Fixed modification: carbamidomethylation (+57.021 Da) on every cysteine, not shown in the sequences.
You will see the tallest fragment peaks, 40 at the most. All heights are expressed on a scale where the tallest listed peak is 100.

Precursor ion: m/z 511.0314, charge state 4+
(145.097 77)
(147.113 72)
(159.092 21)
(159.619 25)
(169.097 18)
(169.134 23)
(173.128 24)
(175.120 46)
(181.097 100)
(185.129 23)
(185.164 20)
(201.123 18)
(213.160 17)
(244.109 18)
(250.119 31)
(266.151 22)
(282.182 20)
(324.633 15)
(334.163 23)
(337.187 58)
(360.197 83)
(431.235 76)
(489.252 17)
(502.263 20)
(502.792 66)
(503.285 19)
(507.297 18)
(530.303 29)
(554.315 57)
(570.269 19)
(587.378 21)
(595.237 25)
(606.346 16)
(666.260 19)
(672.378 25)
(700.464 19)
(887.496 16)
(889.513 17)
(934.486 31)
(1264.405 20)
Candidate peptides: {"LAACGPPPVAPPAAVAAVAGGAR": 0.90}
PTMs: only the fixed ones
Chemical formula: C90H149N27O25S
Monoisotopic mass: 2040.0939 Da
Matched intensity: 36%
Bond coverage: 8 of 22
Source protein: Insulin-like growth factor-binding protein 2 (IGFBP2, P18065)
Organism: Homo sapiens
Observed mass: 2040.096 Da
Identified fragments: [(175.120, "y1"), (185.129, "b2"), (266.151, "internal APP"), (337.187, "internal APPA"), (360.197, "y4"), (431.235, "y5"), (530.303, "y6"), (554.315, "y13++"), (570.269, "b6"), (672.378, "y8"), (934.486, "b10")]

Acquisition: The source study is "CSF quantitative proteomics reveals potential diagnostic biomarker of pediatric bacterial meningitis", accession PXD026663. The sample was obtained from Homo sapiens. Label-free proteomics of cerebrospinal fluid from children with bacterial meningitis, viral meningitis and non-infected hospital controls. The aim is to find proteins that distinguish bacterial meningitis from the other groups as diagnostic biomarkers. Conditions of this sample: material: cerebrospinal fluid. Proteins were digested with trypsin. The instrument used was Q Exactive. Where isotope peaks gave a fragment's charge, it was converted to its singly charged m/z.